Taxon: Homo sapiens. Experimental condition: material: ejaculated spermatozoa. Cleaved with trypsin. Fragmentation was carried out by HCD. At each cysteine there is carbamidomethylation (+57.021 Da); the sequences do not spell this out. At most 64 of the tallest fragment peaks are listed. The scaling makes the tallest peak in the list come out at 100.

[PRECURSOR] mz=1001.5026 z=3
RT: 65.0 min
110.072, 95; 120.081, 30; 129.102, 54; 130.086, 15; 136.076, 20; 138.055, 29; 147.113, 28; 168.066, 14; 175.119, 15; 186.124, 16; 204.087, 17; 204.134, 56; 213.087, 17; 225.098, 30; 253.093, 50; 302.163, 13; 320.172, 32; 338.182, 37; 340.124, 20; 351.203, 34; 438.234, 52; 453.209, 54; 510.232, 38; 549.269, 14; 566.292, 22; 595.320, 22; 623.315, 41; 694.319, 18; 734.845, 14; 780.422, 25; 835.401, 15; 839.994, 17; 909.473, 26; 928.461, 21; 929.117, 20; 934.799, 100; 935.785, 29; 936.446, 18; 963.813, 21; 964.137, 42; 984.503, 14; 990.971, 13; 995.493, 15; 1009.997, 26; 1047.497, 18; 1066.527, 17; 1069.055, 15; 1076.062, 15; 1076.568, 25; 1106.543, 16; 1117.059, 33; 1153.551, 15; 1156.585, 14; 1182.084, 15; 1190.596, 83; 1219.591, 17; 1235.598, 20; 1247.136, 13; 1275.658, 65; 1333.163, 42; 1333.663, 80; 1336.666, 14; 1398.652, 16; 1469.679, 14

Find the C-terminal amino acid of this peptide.
Lysine, written K.

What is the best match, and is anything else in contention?
#1 LSHN[Deamidated]GIFTLYSYRDPNTIETLQSFGK | 0.99

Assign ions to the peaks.
ion	m/z
imm. H	110.072
imm. F	120.081
y1-18	129.102
y1-17	130.086
imm. Y	136.076
y1	147.113
y2-18	186.124
y2	204.134
int(DP)	213.087
int(SH)	225.098
int(HN[Deamidated])	253.093
b3-18	320.172
b3	338.182
int(SHN[Deamidated])	340.124
y3	351.203
y4	438.234
b4	453.209
b5	510.232
y5-17	549.269
y5	566.292
a6	595.320
b6	623.315
y7	780.422
y8	909.473
y16(2+)	928.461
y24(3+)	934.799
y25(3+)	963.813
b17(2+)	990.971
p-18(3+)	995.493
y17(2+)	1009.997
y18(2+)	1066.527
y19(2+)	1117.059
b20-18(2+)	1153.551
y20-17(2+)	1182.084
y20(2+)	1190.596
y21(2+)	1247.136
y22(2+)	1275.658
y23(2+)	1333.163
y23(2+) iso1	1333.663